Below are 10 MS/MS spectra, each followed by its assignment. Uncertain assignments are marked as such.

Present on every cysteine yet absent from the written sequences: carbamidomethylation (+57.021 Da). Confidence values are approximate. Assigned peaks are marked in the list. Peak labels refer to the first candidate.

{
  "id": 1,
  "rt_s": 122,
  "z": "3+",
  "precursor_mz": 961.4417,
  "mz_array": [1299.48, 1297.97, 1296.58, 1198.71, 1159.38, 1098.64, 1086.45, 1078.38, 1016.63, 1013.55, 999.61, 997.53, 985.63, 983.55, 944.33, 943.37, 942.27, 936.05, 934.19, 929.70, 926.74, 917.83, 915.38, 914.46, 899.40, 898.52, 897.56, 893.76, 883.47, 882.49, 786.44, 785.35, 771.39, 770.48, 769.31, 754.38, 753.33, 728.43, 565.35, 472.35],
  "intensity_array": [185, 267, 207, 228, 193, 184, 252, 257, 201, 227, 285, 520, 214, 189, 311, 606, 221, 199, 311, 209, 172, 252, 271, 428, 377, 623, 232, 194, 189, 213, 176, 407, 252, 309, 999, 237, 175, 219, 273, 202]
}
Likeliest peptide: no reliable match

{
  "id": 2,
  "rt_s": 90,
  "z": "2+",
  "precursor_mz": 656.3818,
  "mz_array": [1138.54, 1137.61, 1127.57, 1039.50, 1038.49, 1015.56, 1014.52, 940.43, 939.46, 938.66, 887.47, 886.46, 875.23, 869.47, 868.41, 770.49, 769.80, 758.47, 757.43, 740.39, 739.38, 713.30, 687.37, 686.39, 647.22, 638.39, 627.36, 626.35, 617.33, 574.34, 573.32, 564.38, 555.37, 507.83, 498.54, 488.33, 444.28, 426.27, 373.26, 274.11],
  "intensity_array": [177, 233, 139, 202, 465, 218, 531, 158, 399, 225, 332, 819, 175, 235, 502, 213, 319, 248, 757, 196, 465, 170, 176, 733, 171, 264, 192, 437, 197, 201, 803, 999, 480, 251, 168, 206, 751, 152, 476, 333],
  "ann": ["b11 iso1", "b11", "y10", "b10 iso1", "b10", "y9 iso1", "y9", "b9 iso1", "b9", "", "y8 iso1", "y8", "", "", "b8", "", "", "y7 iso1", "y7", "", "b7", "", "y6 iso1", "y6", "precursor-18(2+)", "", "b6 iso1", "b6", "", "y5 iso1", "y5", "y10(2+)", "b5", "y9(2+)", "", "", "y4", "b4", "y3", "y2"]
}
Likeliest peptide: ALLQEALQ(deam)AVVR
Confidence: 99%
Bonds covered: 10 of 11; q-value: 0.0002; Stretches of unproven order: A1-L2

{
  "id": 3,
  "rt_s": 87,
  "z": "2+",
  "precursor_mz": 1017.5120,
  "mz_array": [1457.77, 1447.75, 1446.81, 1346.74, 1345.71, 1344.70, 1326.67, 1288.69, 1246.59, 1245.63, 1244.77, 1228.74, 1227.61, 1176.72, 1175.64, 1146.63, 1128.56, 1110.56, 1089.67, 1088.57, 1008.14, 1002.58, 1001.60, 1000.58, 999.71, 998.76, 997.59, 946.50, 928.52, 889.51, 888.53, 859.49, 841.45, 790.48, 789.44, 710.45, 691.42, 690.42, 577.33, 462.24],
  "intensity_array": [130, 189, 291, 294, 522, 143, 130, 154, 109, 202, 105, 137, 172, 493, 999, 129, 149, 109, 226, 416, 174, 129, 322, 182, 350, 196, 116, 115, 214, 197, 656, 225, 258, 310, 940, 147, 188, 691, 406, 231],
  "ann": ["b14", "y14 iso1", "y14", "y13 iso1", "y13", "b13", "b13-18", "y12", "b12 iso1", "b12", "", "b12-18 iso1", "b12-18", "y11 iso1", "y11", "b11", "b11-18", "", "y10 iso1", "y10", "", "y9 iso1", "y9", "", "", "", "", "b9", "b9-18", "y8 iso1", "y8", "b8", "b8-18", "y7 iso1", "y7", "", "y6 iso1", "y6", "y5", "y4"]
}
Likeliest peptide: Q(deam)TDELTGLSSLVVLDSAER
Confidence: 98%
Bonds covered: 11 of 18; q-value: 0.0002; Stretches of unproven order: Q1-L5, S16-R19

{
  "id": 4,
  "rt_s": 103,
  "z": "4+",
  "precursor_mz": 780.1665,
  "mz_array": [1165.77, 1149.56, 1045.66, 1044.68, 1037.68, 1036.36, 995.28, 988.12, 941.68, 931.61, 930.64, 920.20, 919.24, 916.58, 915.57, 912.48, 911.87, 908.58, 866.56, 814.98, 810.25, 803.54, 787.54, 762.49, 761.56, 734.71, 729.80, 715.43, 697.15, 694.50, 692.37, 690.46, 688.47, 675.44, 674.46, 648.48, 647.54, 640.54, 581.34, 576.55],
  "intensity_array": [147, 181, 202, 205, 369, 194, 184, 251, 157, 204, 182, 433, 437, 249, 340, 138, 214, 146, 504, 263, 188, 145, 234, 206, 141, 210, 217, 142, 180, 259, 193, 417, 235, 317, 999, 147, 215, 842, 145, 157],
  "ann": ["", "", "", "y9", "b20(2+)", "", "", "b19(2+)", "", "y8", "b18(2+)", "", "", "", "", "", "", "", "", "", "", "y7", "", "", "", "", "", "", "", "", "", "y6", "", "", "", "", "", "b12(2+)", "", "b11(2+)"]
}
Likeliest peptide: VITDVHEASQAQPVADVVDVIQLP(ox)AFLAR
Confidence: 30%

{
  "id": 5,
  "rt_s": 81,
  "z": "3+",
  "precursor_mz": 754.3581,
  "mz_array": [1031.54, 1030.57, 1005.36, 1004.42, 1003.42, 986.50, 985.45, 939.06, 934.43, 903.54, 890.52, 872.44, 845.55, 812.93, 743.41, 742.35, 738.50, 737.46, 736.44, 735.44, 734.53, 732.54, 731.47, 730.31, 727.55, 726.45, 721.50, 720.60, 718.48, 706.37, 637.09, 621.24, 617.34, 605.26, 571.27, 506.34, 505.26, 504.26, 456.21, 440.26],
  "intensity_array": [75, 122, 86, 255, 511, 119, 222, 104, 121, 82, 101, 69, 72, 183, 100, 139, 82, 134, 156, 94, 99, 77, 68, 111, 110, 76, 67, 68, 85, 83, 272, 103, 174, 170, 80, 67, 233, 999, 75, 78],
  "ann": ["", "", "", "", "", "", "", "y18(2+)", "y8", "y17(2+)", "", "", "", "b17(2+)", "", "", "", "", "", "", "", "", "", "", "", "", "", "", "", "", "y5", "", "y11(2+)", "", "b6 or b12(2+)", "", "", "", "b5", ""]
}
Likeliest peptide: GDVLADGPSTDLGELALGQNM(diox)R
Confidence: 35%

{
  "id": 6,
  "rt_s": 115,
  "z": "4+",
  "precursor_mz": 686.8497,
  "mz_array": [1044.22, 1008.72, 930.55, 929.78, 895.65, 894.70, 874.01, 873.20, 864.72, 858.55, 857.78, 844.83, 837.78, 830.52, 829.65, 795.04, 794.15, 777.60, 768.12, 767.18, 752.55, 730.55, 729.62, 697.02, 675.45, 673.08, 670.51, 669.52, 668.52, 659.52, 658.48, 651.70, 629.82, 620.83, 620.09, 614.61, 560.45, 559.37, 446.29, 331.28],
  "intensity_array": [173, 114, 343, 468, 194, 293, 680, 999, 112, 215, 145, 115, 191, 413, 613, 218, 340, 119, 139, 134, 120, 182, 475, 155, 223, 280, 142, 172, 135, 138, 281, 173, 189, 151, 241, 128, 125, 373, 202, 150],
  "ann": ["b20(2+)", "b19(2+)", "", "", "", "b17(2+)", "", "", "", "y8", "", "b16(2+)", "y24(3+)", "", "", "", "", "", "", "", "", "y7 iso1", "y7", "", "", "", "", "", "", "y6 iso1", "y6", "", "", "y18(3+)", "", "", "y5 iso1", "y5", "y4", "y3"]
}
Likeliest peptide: FSPGYMAMTHNLPIAGVVEAVIDGVR
Confidence: 40%
Next best: FSPGYMAMAHQLPVTGVVEAVIDGVR [20%]; FSP(ox)GYMAMAHQLPIAGVVEAVIDGVR [15%]; FSPGYM(ox)AMAHQLPIAGVVEAVIDGVR [5%]

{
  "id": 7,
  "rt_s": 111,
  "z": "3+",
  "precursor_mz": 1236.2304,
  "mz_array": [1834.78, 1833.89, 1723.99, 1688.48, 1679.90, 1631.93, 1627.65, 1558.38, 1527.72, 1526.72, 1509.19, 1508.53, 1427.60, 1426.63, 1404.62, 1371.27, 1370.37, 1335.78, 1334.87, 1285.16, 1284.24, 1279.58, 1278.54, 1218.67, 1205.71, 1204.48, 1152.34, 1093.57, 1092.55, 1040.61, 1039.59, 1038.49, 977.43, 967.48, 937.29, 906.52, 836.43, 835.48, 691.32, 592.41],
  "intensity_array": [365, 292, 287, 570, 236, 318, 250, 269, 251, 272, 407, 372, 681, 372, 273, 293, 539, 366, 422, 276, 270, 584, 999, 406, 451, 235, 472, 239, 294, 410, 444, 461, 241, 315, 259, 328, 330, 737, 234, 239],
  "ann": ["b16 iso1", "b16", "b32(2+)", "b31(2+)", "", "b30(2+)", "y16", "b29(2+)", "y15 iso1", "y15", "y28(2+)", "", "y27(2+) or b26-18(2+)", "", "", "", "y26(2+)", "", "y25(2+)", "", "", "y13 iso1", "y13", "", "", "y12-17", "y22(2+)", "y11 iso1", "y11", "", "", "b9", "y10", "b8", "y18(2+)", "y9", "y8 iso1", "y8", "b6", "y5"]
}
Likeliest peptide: YDANNIYLATTYSETLN(deam)MTTFGEDAAGDAFIANK
Confidence: 35%
Next best: YDANNIYLATTYSETLNMTTFGEDAAGDAFIANK as its M+1 isotope [25%]

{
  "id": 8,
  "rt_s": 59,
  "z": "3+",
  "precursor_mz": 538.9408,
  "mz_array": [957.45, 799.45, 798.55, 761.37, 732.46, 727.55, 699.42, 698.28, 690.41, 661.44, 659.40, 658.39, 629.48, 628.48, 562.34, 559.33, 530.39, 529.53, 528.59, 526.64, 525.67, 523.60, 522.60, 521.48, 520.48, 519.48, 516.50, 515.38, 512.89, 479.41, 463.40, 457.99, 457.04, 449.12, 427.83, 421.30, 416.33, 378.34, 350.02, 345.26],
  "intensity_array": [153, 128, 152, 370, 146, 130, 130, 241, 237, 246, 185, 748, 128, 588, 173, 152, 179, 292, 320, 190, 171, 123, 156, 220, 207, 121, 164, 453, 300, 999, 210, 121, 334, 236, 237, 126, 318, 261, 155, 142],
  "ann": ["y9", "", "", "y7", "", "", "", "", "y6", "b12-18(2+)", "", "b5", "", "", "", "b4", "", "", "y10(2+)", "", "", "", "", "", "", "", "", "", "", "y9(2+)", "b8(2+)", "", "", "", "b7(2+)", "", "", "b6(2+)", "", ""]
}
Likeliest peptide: (+26)-DRFNVPVADADLEK
Confidence: 40%
Next best: (+26)-DRFNVPVADADIEK [40%]

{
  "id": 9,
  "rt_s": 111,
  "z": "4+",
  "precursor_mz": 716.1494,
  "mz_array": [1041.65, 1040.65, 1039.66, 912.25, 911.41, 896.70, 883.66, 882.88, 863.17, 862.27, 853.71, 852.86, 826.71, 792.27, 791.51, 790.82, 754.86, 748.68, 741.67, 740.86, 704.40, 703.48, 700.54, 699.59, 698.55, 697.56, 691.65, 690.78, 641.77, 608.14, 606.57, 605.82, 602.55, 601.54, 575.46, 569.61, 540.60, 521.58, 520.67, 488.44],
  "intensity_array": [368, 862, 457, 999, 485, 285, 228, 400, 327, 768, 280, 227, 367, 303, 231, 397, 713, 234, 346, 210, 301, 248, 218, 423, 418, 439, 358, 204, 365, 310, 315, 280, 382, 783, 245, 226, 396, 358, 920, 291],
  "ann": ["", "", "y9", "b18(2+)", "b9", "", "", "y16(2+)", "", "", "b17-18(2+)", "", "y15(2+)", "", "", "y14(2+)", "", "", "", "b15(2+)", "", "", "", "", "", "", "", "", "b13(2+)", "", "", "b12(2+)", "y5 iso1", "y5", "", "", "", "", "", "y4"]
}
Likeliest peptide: AQILQQAGTSVLAQAN(deam)QVPQNVLSLLR
Confidence: 30%
Next best: AQILQQAGTSVLAQANQ(deam)VPQNVLSLLR [25%]; AQILQQAGTSVLAQ(deam)ANQVPQNVLSLLR [20%]

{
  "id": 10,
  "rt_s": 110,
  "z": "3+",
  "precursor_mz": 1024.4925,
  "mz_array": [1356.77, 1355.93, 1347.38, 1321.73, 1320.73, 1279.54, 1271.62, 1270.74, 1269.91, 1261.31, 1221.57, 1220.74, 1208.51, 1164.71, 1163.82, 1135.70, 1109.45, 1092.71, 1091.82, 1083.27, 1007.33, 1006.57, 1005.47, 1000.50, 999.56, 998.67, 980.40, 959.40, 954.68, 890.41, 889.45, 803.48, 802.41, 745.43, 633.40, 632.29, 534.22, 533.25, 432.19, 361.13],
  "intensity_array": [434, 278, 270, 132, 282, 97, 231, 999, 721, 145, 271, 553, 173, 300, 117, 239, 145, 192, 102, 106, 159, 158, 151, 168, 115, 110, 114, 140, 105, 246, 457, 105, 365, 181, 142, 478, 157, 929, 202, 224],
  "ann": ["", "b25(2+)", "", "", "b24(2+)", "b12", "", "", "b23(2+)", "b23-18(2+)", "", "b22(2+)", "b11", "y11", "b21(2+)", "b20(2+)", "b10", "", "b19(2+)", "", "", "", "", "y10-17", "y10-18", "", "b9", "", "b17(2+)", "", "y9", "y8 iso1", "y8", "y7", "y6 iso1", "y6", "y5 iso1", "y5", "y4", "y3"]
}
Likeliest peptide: HEIISEAEAEVAEIQ(deam)EQFQSGLVTAGER
Confidence: 75%
Next best: HEIISEAEAEVAEIQEQ(deam)FQSGLVTAGER [10%]

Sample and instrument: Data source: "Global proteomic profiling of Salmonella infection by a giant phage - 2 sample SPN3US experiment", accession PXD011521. Cells pelleted and boiled in SDS buffer; SDS-PAGE with six gel slices per lane; TCEP reduction, iodoacetamide alkylation, trypsin digestion; label-free HPLC-ESI-MS/MS on an LTQ Orbitrap Velos Pro. The sample was digested using trypsin. Data acquired on LTQ Orbitrap Velos. Fragment masses are of low resolution, good to about 0.5 m/z.